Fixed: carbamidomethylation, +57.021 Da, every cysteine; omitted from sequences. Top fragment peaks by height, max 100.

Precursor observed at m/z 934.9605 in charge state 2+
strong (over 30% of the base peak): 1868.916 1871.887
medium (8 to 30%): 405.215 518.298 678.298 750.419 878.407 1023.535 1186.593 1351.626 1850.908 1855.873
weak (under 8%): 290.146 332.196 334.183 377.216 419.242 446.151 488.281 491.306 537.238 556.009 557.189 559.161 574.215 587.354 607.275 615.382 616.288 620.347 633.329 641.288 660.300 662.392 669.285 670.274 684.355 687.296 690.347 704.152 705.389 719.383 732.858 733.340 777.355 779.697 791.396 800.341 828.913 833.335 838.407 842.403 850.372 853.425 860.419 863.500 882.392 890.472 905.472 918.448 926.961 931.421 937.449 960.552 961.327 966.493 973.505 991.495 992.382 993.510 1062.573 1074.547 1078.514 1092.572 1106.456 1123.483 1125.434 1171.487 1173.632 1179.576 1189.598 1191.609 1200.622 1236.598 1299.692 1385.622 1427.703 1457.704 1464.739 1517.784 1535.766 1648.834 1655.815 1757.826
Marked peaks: 290.146 y2 +DR | 678.298 y5 +CEV | 777.355 y6 +V | 878.407 y7 +T | 1078.514 y9 +SL | 1179.576 y10 +T | 1236.598 y11 +G | 1351.626 y12 +D | 732.858 y13++ +I | 1535.766 y14 +A | 1648.834 y15 +I | 405.215 b4 | 518.298 b5 +I | 633.329 b6 +D | 690.347 b7 +G | 791.396 b8 +T | 991.495 b10 +SL | 1092.572 b11 +T | 1191.609 b12 +V | 860.419 b9-H2O | 973.505 b10-H2O | 1074.547 b11-H2O | 1173.632 b12-H2O | 1868.916 p
ID: GYIAIDGTSLTVCEVDR - 0.99
Mods: only the fixed ones | Calculated mass: 1867.8986 Da | Matched intensity: 36% | Cleavages seen: 11 of 16 | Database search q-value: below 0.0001 | Residues whose order the peaks leave open: G1-Y2, S9-L10, C13-V15, D16-R17

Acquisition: The sample was taken from Phytophthora nicotianae. Sample conditions: material: zoospore flagella membrane fraction; time: zoospore stage; medium: V8 liquid medium, then 2% water agar for 7 days, zoospores released in water; extract: membrane-enriched (Mem-PER), SDS-PAGE gel band in-gel tryptic digest. The digest was prepared with trypsin. For these measurements the instrument was timsTOF Pro.